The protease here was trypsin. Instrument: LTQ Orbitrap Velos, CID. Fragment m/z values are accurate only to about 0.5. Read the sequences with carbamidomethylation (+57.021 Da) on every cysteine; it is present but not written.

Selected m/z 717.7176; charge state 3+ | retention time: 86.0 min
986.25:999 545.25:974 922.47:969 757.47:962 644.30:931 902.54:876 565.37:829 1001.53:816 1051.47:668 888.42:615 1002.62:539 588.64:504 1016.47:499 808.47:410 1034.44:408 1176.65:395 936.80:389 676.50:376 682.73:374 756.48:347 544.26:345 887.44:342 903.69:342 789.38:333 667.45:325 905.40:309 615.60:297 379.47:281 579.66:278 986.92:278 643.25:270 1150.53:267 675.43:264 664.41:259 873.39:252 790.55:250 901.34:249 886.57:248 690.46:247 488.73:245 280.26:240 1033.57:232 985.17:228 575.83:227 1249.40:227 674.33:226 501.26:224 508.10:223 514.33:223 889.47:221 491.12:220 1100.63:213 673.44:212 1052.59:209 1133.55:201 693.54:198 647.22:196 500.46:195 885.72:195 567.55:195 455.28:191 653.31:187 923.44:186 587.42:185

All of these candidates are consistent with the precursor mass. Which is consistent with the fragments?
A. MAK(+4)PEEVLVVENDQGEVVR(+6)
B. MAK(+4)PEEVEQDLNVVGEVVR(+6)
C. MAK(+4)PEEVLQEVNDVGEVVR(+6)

Option A: MAK(+4)PEEVLVVENDQGEVVR(+6).

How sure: very high, 99%
Assignments: 280.26 y2, 501.26 b9(2+), 544.26 b5-17, 565.37 y5, 575.83 y10(2+), 615.60 b11(2+), 674.33 y18(3+), 675.43 y6-18, 690.46 b6, 693.54 y6, 789.38 b7, 808.47 y7, 902.54 b8, 903.69 b8 M+1, 922.47 y8, 923.44 y8 M+1, 936.80 b17(2+), 986.25 b18(2+), 1001.53 b9, 1002.62 b9 M+1, 1051.47 y9, 1052.59 y9 M+1, 1100.63 b10, 1133.55 y10-17, 1150.53 y10